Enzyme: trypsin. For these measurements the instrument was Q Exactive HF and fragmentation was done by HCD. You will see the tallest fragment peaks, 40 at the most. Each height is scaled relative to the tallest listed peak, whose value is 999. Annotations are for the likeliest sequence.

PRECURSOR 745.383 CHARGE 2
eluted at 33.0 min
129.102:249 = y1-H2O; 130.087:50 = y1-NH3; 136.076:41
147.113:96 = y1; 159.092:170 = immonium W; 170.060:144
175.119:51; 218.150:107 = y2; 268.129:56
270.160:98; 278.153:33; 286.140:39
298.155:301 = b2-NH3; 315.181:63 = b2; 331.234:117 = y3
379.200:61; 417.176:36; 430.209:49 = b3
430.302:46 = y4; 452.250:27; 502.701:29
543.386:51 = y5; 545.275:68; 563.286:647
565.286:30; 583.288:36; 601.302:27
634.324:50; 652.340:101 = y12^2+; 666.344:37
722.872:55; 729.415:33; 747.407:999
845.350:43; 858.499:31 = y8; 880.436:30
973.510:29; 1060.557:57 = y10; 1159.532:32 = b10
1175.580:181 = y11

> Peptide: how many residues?
It contains 13 residues.

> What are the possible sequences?
* WKDSDEADLVLAK (0.99)

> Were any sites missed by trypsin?
1 in total, after K2.

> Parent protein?
Chromobox protein homolog 3 (CBX3, Q13185), residues 142 to 154.

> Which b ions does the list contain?
b2, b3 and b10.

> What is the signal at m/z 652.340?
Peak m/z 652.340 -> y12^2+: the last 12 residues (KDSDEADLVLAK), charge 2+.